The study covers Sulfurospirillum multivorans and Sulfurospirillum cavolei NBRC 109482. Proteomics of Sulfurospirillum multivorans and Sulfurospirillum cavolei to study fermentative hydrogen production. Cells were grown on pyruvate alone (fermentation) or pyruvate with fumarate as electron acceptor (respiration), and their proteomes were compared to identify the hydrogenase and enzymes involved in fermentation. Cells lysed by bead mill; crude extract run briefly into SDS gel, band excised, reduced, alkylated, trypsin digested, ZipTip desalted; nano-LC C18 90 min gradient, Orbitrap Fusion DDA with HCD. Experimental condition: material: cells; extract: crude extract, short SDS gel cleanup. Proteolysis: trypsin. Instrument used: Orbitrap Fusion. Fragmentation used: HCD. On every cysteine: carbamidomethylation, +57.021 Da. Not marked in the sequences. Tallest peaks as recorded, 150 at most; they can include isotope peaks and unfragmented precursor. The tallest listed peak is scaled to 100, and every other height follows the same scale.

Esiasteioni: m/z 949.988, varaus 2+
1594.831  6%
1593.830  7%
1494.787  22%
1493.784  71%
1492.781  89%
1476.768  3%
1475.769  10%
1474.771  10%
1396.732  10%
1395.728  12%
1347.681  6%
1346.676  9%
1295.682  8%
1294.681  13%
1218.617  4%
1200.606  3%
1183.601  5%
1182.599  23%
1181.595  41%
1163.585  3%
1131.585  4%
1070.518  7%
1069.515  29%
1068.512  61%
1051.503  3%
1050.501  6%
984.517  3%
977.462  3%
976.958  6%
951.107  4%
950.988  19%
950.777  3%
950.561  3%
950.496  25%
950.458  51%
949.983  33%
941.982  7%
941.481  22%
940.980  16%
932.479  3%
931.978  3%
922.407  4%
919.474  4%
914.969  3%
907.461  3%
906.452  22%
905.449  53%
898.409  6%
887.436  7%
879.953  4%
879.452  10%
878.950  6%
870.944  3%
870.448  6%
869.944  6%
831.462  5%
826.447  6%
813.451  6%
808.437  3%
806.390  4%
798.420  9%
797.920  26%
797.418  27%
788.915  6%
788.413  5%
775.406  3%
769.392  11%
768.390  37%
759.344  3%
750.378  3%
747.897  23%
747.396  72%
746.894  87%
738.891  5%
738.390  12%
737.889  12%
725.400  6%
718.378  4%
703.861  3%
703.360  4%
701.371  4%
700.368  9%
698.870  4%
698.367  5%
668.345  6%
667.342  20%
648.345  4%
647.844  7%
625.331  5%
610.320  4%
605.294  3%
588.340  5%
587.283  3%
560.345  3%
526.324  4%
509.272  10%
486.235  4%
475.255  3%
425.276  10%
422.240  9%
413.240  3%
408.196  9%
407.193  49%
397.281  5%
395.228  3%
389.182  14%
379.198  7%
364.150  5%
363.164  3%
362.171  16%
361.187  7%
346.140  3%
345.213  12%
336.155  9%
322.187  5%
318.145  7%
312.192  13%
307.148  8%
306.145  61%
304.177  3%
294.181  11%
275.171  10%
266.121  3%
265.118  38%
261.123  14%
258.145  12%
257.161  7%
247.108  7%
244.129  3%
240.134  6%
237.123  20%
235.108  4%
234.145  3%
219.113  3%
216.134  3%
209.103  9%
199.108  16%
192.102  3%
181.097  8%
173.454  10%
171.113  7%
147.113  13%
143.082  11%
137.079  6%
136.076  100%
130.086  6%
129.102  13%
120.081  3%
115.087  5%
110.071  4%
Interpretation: AAYTPTLLYHTGTSFQK
Reliability: 0.99
PTMs: none
Calculated monoisotopic mass: 1897.9574 Da
Bonds covered: 15 of 16
From protein: TPR repeat containing periplasmic protein (SMUL_0694, A0AA86DXE3)
Position in protein: 213-229
Species: Sulfurospirillum multivorans
Neutral mass: 1897.961 Da
Stretches of unproven order: none
Fragment matches: 110.071 immonium H; 115.087 a2; 120.081 immonium F; 129.102 y1-18; 130.086 y1-17; 136.076 immonium Y; 137.079 immonium Y isotope; 143.082 b2; 147.113 y1; 171.113 TP-28 internal; 181.097 TP-18 internal; 199.108 TP internal; 235.108 AY internal; 237.123 YT-28 internal; 247.108 YT-18 internal; 257.161 y2-18; 258.145 y2-17; 265.118 YT internal; 266.121 YT internal isotope; 275.171 y2; 294.181 PTL-18 internal; 306.145 b3; 307.148 b3 isotope; 312.192 PTL internal; 318.145 AYT-18 internal; 336.155 AYT internal; 362.171 YTP internal; 363.164 SFQ internal; 379.198 a4; 389.182 b4-18; 407.193 b4; 408.196 b4 isotope; 413.240 TPTL internal; 422.240 y3; 425.276 PTLL internal; 486.235 b5-18; 509.272 y4; 587.283 b6-18; 588.340 PTLLY internal; 605.294 b6; 610.320 y5; 647.844 y11^2; 648.345 y11^2 isotope; 667.342 y6; 668.345 y6 isotope; 698.367 y12^2; 698.870 y12^2 isotope; 700.368 b7-18; 701.371 b7-18 isotope; 718.378 b7; 725.400 PTLLYH internal; 737.889 y13-18^2; 738.390 y13-18^2 isotope; 738.891 y13-18^2 2nd isotope; 746.894 y13^2; 747.396 y13^2 isotope; 747.897 y13^2 2nd isotope; 750.378 y7-18; 768.390 y7; 769.392 y7 isotope; 788.413 y14-18^2; 788.915 y14-18^2 isotope; 797.418 y14^2; 797.920 y14^2 isotope; 798.420 y14^2 2nd isotope; 813.451 b8-18; 831.462 b8; 869.944 y15-18^2; 870.448 y15-18^2 isotope; 870.944 y15-18^2 2nd isotope; 878.950 y15^2; 879.452 y15^2 isotope; 879.953 y15^2 2nd isotope; 887.436 y8-18; 905.449 y8; 906.452 y8 isotope; 907.461 y8 2nd isotope; 940.980 prec-18^2; 941.481 prec-17^2; 941.982 prec-17^2 isotope; 949.983 prec^2; 1050.501 y9-18; 1051.503 y9-18 isotope; 1068.512 y9; 1069.515 y9 isotope; 1070.518 y9 2nd isotope; 1131.585 b10; 1163.585 y10-18; 1181.595 y10; 1182.599 y10 isotope; 1183.601 y10 2nd isotope; 1294.681 y11; 1295.682 y11 isotope; 1395.728 y12; 1396.732 y12 isotope; 1474.771 y13-18; 1475.769 y13-18 isotope; 1476.768 y13-18 2nd isotope; 1492.781 y13; 1493.784 y13 isotope; 1494.787 y13 2nd isotope; 1593.830 y14; 1594.831 y14 isotope